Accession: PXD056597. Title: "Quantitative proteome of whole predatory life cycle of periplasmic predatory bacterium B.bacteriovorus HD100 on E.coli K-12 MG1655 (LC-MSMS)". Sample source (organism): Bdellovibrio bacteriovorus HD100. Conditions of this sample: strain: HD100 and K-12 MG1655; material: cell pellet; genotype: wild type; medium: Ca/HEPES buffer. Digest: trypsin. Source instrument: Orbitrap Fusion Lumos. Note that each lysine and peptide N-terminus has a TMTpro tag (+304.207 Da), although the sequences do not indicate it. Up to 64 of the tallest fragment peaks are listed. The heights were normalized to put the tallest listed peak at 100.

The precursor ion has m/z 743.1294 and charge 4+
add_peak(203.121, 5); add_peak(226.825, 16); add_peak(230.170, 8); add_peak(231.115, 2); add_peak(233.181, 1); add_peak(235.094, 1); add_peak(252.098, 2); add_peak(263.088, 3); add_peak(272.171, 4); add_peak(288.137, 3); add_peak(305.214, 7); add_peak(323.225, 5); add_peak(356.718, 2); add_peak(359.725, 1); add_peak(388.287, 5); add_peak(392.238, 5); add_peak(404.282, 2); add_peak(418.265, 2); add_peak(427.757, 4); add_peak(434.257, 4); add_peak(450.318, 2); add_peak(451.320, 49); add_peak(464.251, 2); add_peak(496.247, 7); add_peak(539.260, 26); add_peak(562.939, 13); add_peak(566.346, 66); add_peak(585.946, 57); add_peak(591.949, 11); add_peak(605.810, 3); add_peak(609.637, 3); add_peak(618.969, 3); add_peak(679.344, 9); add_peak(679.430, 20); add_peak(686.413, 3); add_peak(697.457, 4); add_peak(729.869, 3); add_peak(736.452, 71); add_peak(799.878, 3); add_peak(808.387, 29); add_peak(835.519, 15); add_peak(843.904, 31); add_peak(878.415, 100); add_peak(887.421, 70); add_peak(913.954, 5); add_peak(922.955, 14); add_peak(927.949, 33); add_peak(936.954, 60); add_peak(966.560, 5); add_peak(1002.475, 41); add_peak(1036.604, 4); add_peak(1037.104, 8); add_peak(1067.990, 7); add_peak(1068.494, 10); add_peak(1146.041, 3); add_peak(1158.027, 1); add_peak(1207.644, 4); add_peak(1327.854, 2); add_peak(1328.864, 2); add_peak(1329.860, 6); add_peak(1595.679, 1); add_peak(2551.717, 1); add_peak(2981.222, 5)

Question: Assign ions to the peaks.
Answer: y1 +K 451.320, y2 +D 566.346, y3 +L 679.430, y4 +G 736.452, y5 +V 835.519, y5++ 418.265, y6 +M 966.560, b1 +E 434.257, b5++ 464.251, b8++ +PEG 605.810, b9++ +F 679.344, b10+++ +E 496.247, b11++ +E 808.387, b11+++ 539.260, b12++ +A 843.904, b12+++ 562.939, b13++ +S 887.421, b13+++ 591.949, b14++ +V 936.954, b15++ +M 1002.475, b16++ +M 1067.990, b18++ +VG 1146.041, y4-H2O++ 359.725, b11-NH3++ 799.878, b13-H2O++ 878.415, b14-H2O++ 927.949, internal VM-CO 203.121, internal VM 231.115, internal MM-CO 235.094, internal MM 263.088, internal MVG 288.137, cleaved tag 305.214, b16++ 13C 1068.494

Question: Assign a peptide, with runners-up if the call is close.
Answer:
1. EAHERPEGFEEASVMMVGLDK (firm, 99%)

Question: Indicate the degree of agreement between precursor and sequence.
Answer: Calc. m/z 743.1303, error -1.2 ppm.

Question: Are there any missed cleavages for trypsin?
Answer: None were missed.